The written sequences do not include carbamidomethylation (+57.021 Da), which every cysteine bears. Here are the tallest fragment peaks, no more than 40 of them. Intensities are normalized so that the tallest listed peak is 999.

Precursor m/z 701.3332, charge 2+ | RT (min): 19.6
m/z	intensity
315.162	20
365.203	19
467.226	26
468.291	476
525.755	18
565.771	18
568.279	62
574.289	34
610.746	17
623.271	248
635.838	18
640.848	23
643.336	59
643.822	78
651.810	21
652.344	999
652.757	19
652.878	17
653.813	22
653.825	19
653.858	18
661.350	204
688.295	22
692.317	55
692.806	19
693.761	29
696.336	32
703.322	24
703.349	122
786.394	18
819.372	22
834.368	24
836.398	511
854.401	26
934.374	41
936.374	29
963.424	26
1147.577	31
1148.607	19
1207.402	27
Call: RGPAGEAGAS(+79.97)PPVR (confidence 90%)
Calculated mass: 1400.6562 Da
Mass error: -3.1 ppm
Explained intensity: 72%
Bonds covered: 5 of 13
From protein: Beta-2-syntrophin (SNTB2, Q13425)
Position in protein: 101-114
Organism: Homo sapiens
Peaks accounted for: 467.226 -> b11-H3PO4 2+, 468.291 -> y4, 568.279 -> b6, 574.289 -> y13-H3PO4 2+, 623.271 -> y13 2+, 652.344 -> precursor-H3PO4 2+, 692.317 -> precursor-H2O 2+, 696.336 -> b8, 836.398 -> b10-H3PO4, 934.374 -> b10, 963.424 -> y9, 1147.577 -> y13-H3PO4

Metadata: Species: Homo sapiens. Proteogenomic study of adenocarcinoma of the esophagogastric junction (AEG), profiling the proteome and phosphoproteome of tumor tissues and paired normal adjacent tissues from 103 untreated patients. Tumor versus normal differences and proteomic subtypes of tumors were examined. Digestion enzyme: trypsin. Mass spectrometer used: autoflex.